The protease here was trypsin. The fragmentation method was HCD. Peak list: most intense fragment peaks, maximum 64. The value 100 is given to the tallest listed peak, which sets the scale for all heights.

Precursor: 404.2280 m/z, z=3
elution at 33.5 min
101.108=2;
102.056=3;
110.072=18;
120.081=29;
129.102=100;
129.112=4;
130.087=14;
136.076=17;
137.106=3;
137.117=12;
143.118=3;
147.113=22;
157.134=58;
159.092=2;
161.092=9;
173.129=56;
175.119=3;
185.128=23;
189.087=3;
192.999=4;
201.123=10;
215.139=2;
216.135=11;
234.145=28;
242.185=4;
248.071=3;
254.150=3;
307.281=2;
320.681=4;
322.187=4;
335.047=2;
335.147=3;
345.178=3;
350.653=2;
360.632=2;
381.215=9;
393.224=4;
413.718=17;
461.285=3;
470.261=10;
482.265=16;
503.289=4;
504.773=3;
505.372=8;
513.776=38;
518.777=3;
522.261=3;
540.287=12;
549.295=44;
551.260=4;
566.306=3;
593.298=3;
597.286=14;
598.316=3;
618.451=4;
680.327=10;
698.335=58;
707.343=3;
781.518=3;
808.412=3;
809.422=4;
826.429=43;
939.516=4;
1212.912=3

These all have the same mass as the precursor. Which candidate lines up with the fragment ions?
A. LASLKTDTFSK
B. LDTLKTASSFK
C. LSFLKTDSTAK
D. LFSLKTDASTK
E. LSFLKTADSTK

(A)
b and y ions matched to peaks: 13 for A, 3 for B, 3 for C, 3 for D and 4 for E.

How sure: 0.99
Fragment matches:
101.108  imm(K)
120.081  imm(F)
129.102  y1-18
130.087  y1-17
147.113  y1
157.134  a2
173.129  int. SL-28
185.128  b2
201.123  int. SL
216.135  y2-18
234.145  y2
242.185  int. LK
254.150  b3-18
345.178  int. KTD
381.215  y3
413.718  y7^2
470.261  y8^2
482.265  y4
504.773  y9-18^2
513.776  y9^2
540.287  y10-18^2
549.295  y10^2
597.286  y5
680.327  y6-18
698.335  y6
808.412  y7-18
826.429  y7
939.516  y8